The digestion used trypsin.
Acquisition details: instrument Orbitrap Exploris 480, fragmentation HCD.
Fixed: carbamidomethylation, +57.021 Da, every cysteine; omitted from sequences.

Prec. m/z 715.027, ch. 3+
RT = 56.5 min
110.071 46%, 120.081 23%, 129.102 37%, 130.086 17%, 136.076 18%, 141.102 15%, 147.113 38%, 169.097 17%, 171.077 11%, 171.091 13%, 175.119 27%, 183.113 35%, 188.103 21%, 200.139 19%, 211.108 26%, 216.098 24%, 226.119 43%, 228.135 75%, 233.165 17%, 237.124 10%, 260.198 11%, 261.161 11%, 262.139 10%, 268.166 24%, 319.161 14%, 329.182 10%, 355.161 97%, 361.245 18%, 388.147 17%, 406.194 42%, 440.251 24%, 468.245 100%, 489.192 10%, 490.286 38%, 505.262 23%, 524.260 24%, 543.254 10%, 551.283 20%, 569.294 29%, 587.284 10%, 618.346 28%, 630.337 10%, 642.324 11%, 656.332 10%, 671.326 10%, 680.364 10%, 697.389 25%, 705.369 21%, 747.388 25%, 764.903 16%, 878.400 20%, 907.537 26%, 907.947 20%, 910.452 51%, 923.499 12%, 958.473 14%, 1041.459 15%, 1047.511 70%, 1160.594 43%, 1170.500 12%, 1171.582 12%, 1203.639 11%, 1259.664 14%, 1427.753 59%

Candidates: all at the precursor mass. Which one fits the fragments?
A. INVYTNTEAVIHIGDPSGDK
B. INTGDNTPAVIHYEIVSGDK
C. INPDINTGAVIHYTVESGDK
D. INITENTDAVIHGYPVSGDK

Candidate B. b and y ion matches: 8 for A, 19 for B, 6 for C and 7 for D.

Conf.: 0.99
Assigned peaks: 110.071: imm(H), 129.102: y1-H2O+, 130.086: y1-NH3+, 136.076: imm(Y), 141.102: PA-CO internal, 147.113: y1+, 169.097: PA internal, 188.103: NT-CO internal, 200.139: a2+, 211.108: b2-NH3+, 216.098: NT internal, 228.135: b2+, 262.139: y2+, 268.166: PAV internal, 319.161: y3+, 329.182: b3+, 388.147: NTGD internal, 406.194: y4+, 505.262: y5+, 524.260: y9++, 543.254: IHYE internal, 618.346: y6+, 630.337: y11++, 705.369: y13-H2O++, 747.388: y7+, 764.903: y14++, 907.947: y17++, 910.452: y8+, 958.473: y18++, 1047.511: y9+, 1160.594: y10+, 1259.664: y11+, 1427.753: y13+